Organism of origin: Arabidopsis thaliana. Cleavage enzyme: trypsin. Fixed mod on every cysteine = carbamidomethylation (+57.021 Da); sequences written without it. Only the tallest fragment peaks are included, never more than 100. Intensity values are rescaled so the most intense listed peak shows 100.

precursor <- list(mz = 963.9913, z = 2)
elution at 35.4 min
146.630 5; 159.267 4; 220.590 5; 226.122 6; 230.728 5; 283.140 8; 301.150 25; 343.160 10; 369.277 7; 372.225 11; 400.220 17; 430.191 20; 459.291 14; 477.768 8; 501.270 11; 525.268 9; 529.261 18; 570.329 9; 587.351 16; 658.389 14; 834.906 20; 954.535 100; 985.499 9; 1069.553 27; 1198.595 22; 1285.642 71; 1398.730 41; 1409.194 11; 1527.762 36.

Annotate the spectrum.
y4: 459.291
y5 +Q: 587.351
y6 +A: 658.389
y9 +PQA: 954.535
y9^2+: 477.768
y10 +D: 1069.553
y11 +E: 1198.595
y12 +S: 1285.642
y13 +L: 1398.730
y14 +E: 1527.762
b3 +VSN: 301.150
b4 +V: 400.220
b5 +E: 529.261
y5-NH3: 570.329
b3-H2O: 283.140
a4: 372.225
a5: 501.270
int NVE: 343.160
int SNVE: 430.191

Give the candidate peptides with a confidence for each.
VSNVELSEDPQAAQLQAK (0.99)

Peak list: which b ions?
b3, b4 and b5.